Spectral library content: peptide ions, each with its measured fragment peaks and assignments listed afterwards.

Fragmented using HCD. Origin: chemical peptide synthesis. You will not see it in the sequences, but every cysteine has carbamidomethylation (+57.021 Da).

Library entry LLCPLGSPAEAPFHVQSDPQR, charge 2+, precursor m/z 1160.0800
129.10 15
133.04 25 imm. C(cam)
136.07 7
147.11 8
175.12 17 y1
183.15 8 internal-PL-CO
199.18 8 a2
211.14 9 internal-PL
212.10 14
226.12 9 internal-PQ
227.18 10 b2
268.17 10 internal-PLG
310.18 17
342.08 5
355.20 9 internal-PLGS
360.09 7
371.18 16 internal-LCP
372.13 6
375.17 7
383.20 6 y3-NH3
387.21 10 b3
400.23 100 y3
424.22 6
443.21 5
504.25 6
521.27 31
602.30 6
730.35 10 y6
811.38 7
829.41 7 y7
896.48 5
966.48 7 y8
1096.56 31
1179.54 6
1210.60 27 y10
1281.63 9 y11
1366.69 8
1578.77 24 y14
1722.83 7 y16
1797.82 9
Probability correct: 99%

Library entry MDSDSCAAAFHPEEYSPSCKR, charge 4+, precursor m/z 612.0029
129.10 8
187.11 9
201.07 7
203.07 9 internal-DS
219.08 15 a2
247.07 30 b2
324.17 10 y5^2
341.18 84
342.18 100
441.25 8
469.70 7
560.26 9 y14^3
583.94 8 y15^3
602.79 9
603.29 12
605.63 9
605.98 8
606.32 16
607.50 10 precursor-H2O^4
607.75 19 precursor-NH3^4
608.00 16 precursor-NH3^4 M+1
626.78 21 y10^2
637.28 15 y16^3
647.33 14 y5
666.29 19 y17^3
695.31 11 y11^2
704.63 10 y18^3
727.97 12
733.65 20 y19^3
761.43 8
765.99 9
768.85 12 y12^2
771.99 14 y20^3
777.37 9
804.37 26 y13^2
839.88 40 y14^2
875.40 45 y15^2
955.42 17 y16^2
998.93 17 y17^2
1252.56 7 y10
Probability correct: 99%

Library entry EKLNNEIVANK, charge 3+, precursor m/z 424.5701
129.10 6 y1-H2O
130.05 3
147.11 3 y1
216.13 8 y4^2
240.13 4 b2-H2O
261.16 10 y2
272.68 4 y5^2
291.16 3 b5-H2O^2
324.65 3
332.19 29 y3
333.20 3
338.65 6
341.68 6
342.18 3 internal-LNN
347.16 14
350.69 3
355.68 16 b6-H2O^2
364.68 8 b6^2
380.70 8
381.20 6
389.71 11
398.22 3
398.72 5
407.23 4
412.89 3
431.26 100 y4
467.26 3 b4-H2O
544.35 40 y5
564.28 8
581.31 10 b5-H2O
582.30 6
599.32 3 b5
610.39 3
673.39 3 y6
676.30 4
693.32 8
710.35 14 b6-H2O
711.34 9
728.36 19 b6
841.44 3 b7
Probability correct: 99%

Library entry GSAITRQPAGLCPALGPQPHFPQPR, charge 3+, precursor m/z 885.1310
129.10 10
133.04 15 imm. C(cam)
169.10 13 internal-PA
175.12 11 y1
226.12 20 internal-QP
235.12 15 internal-PH
272.17 12 y2
329.13 19 internal-CPA
439.74 19 y7^2
497.28 53 y4
580.80 13 y10^2
586.32 11 b6
644.35 29 y5
659.31 46
714.39 16 b7
721.39 11 y13^2
765.36 15
864.41 12
878.46 76 y7
882.47 10 b9
939.50 18 b10
989.49 12 y8-NH3
998.00 100
1024.59 22 a11
1033.53 32
1034.01 18
1052.59 32 b11
1069.03 15
1103.57 36 y9
1121.60 13
1160.60 67 y10
1184.62 18 a12
1212.62 30 b12
1273.70 19 y11
1274.67 12
1380.71 13 b14
1441.77 23 y13
1465.80 15
1466.79 10
1550.81 12 b16
Probability correct: 99%

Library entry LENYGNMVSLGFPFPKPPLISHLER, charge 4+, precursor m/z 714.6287
120.08 42 imm. F
129.10 19
136.08 16 imm. Y
172.07 7 internal-GN
173.13 10 internal-SL-CO
175.12 9 y1
201.12 8 internal-SL
215.14 30 a2
217.13 22 internal-FP-CO
226.15 61 internal-PK
243.13 27 b2
245.13 13 internal-FP
250.12 20 internal-NY-CO
258.14 10 internal-SLG
278.11 8 internal-NY
303.11 8 internal-GNM
335.13 10 internal-NYG
357.18 14 b3
437.31 7
470.28 7 internal-PFPK
510.96 9 y13^3
531.31 100 y9^2
641.34 14 y5
643.88 26 y11^2
691.31 6 b6
717.42 9 y12^2
754.42 7 y6
765.94 42 y13^2
805.31 7 b7-NH3
822.34 8 b7
839.48 8 y14^2
839.98 10 y14^2 M+1
867.99 27 y15^2
924.53 11 y16^2
964.56 12 y8
968.05 45 y17^2
1017.58 16 y18^2
1061.61 68 y9
1286.76 22 y11
1530.87 8 y13
Probability correct: 99%